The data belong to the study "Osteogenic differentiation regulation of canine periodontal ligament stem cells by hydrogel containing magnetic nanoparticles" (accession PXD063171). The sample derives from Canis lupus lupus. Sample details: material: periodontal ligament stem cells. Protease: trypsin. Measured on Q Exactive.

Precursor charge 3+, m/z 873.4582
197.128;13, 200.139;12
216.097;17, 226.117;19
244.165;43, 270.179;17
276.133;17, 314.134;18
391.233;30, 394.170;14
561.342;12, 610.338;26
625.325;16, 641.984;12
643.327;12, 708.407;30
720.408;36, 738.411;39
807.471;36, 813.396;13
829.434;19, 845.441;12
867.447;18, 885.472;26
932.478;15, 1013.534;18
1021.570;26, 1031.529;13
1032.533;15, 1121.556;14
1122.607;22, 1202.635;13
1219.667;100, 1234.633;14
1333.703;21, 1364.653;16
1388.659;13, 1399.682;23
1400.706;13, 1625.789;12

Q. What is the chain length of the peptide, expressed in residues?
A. Residue count: 24.

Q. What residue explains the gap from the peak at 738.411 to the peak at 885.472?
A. The separation is 147.061, consistent with phenylalanine (F) at residue mass 147.068.

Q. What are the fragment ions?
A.
| m/z | ion |
|---|---|
| 244.165 | y2 +PK |
| 391.233 | y3 +F |
| 561.342 | y5 +AV |
| 708.407 | y6 +F |
| 807.471 | y7 +V |
| 1021.570 | y9 +DV |
| 1122.607 | y10 +T |
| 1219.667 | y11 +P |
| 610.338 | y11^2 |
| 1333.703 | y12 +N |
| 867.447 | y16^2 |
| 625.325 | b6 |
| 738.411 | b7 +I |
| 885.472 | b8 +F |
| 1013.534 | b9 +Q |
| 643.327 | b12^2 +GNT |
| 1399.682 | b13 +N |
| 1202.635 | y11-NH3 |
| 932.478 | y17-NH3^2 |
| 720.408 | b7-H2O |
| 197.128 | internal-PV |
| 216.097 | internal-NT |
| 276.133 | internal-FQ |
| 314.134 | internal-PTD |

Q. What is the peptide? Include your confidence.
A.
* EGNKPVIFQGNTNPTDVVFAVFPK	confident, 99%

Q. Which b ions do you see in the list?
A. b6, b7, b8, b9, b12 and b13.

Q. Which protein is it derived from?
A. Neuropilin (NRP1, A0A8I3N3D9), residues 376 to 399 (not unique: other genes encoding it, 1).

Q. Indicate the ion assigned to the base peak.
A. m/z 1219.667 is due to y11, that is, the last 11 residues (PTDVVFAVFPK), charge 1+.

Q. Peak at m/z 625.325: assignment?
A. You are looking at b6 at m/z 625.325, which corresponds to the first 6 residues (EGNKPV), charge 1+.